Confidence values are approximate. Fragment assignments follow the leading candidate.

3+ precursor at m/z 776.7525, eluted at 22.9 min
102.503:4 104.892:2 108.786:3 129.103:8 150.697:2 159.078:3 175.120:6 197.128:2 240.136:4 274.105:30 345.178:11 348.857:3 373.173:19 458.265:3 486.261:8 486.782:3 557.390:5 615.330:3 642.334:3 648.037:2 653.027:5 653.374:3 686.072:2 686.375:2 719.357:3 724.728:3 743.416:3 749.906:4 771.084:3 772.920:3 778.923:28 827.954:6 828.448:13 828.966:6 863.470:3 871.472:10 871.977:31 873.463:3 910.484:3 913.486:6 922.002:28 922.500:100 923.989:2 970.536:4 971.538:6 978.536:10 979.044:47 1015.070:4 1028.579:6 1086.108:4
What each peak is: 175.120 y1 +R | 557.390 y4 +LLR | 971.538 y8 | 749.906 y13 2+ | 827.954 y15 2+ +VG | 871.472 y16 2+ +S | 922.002 y17 2+ +T | 978.536 y18 2+ +I | 159.078 b2 +TG | 274.105 b3 +D | 373.173 b4 +V | 486.261 b5 +I | 913.486 y17-NH3 2+ | 345.178 a4 | 458.265 a5 | 771.084 parent-NH3 3+
Proposed sequence: TGDVITSVGGQKVDNANDLLRR, probability 90%
Elemental formula: C96H166N32O35
Theoretical neutral mass: 2327.2193 Da
Mass error: +7.0 ppm
Share of listed intensity explained: 33%
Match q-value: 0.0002
Residues the ladder does not order: T1-G2, V8-G9, G10-D14, N15-D18, L19-R21

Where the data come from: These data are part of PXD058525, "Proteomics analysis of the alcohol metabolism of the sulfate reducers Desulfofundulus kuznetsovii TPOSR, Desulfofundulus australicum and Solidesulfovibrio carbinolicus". Conditions of this sample: material: cells; genotype: wild type; treatment: electron donor: ethanol; dose: 20 mM; medium: sulfate basal medium with cobalt and vitamin B12; time: mid-exponential phase. The enzyme used for digestion was trypsin. Instrument: Orbitrap Exploris 480, HCD.